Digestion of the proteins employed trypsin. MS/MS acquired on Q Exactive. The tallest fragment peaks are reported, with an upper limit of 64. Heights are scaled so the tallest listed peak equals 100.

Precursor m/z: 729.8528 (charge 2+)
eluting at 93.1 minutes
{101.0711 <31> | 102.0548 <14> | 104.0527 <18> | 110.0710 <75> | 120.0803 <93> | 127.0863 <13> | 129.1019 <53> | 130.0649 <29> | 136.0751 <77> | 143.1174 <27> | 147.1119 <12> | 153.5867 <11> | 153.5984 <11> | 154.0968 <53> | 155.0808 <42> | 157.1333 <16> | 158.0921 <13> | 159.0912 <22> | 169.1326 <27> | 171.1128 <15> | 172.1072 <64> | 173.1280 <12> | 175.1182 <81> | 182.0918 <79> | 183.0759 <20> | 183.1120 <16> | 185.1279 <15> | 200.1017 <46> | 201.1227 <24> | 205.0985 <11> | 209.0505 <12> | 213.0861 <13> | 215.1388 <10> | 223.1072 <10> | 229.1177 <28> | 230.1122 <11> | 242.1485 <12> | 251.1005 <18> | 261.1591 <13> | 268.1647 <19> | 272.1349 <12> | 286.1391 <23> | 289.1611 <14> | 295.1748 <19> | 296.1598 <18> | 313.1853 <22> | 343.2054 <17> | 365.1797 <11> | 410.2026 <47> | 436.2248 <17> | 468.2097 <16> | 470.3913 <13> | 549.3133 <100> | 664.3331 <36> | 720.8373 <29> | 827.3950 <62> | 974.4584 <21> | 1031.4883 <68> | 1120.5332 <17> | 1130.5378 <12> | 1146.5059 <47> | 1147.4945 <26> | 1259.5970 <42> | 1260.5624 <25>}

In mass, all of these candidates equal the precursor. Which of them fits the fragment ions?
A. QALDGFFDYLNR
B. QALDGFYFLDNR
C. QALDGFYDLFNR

C: QALDGFYDLFNR. Matching b and y ions: 9 for A, 10 for B and 12 for C.

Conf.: 0.99
Fragment matches:
* 175.1182 = y1
* 289.1611 = y2
* 436.2248 = y3
* 549.3133 = y4
* 664.3331 = y5
* 827.3950 = y6
* 974.4584 = y7
* 1031.4883 = y8
* 1146.5059 = y9
* 1259.5970 = y10
* 200.1017 = b2
* 313.1853 = b3
* 158.0921 = y1-NH3
* 272.1349 = y2-NH3
* 182.0918 = b2-H2O
* 183.0759 = b2-NH3
* 295.1748 = b3-H2O
* 296.1598 = b3-NH3
* 410.2026 = b4-H2O
* 468.2097 = b5-NH3
* 101.0711 = a1
* 172.1072 = a2
* 720.8373 = prec-H2O^2
* 157.1333 = internal AL-CO
* 185.1279 = internal AL
* 201.1227 = internal LD-CO
* 229.1177 = internal LD
* 261.1591 = internal LF
* 286.1391 = internal LDG
* 120.0803 = immonium F
* 136.0751 = immonium Y